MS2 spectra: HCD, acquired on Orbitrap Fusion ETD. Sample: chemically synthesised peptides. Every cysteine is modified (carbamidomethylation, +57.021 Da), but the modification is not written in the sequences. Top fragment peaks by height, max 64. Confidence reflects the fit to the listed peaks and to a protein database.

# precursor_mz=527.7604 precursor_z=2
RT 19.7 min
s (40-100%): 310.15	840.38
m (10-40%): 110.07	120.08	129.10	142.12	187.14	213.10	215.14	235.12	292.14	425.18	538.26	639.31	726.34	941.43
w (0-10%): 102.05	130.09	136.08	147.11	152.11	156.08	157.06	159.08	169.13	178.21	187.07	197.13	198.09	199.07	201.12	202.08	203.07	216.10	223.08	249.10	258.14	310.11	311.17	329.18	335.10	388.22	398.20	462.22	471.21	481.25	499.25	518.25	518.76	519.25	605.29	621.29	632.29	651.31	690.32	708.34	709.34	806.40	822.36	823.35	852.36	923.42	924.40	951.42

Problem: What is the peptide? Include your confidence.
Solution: LTNSTLDPHG
Estimated probability: 0.99

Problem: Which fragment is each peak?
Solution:
mz,ion
110.07,H immonium
187.14,a2
197.13,b2-H2O
198.09,internal TN-H2O
202.08,internal NS
213.10,y2
215.14,b2
216.10,internal TN
235.12,internal PH
292.14,y3-H2O
310.15,y3
311.17,b3-H2O
329.18,b3
398.20,b4-H2O
425.18,y4
462.22,y9-H2O++
471.21,y9++
499.25,b5-H2O
518.76,parent-H2O++
538.26,y5
639.31,y6
726.34,y7
822.36,y8-H2O
823.35,y8-NH3
840.38,y8
923.42,y9-H2O
924.40,y9-NH3
941.43,y9

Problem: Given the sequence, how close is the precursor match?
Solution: Theoretical m/z = 527.7618, thus error = -2.7 ppm.

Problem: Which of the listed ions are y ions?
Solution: y2, y3, y4, y5, y6, y7, y8 and y9.